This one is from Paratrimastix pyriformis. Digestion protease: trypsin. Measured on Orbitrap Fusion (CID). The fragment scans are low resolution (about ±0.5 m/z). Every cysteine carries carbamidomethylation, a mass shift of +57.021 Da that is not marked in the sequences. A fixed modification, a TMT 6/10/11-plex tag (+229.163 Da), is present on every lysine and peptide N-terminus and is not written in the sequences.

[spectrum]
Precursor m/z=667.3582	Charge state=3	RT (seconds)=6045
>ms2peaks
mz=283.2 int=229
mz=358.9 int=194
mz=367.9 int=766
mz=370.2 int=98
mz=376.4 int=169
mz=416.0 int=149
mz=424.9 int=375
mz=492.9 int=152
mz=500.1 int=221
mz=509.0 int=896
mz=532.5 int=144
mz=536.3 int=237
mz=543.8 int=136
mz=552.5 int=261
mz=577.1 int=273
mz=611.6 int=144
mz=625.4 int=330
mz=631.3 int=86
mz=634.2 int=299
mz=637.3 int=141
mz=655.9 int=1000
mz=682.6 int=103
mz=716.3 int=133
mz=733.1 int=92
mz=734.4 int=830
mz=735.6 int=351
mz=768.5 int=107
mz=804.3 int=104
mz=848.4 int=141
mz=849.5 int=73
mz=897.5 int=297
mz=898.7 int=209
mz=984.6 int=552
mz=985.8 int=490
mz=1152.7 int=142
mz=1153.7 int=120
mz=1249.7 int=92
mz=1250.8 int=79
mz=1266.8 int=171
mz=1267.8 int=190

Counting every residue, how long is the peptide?
Length: 13 residues.

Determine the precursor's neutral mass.
1999.053 Da, from (m/z − 1.00728) × 3.

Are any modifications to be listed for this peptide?
No reportable modification.

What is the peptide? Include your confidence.
YVYLESPANPTCK
Confidence: very strong

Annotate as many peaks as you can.
y1 (376.4) | y2 (536.3) | y3 (637.3) | y4 (734.4) | y4(2+) (367.9) | y5 (848.4) | y5(2+) (424.9) | y7(2+) (509.0) | y8(2+) (552.5) | b4 (768.5) | b5 (897.5) | b6 (984.6) | b6(2+) (492.9) | b8 (1152.7) | b8(2+) (577.1) | b9 (1266.8) | b9(2+) (634.2) | b10(2+) (682.6) | b11(2+) (733.1) | y4-18 (716.3) | b7-18(2+) (532.5) | y12(2+) or b12-18(2+) (804.3) | y5 13C (849.5) | b5 13C (898.7) | b8 13C (1153.7)

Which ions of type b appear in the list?
b4, b5, b6, b8, b9, b10 and b11.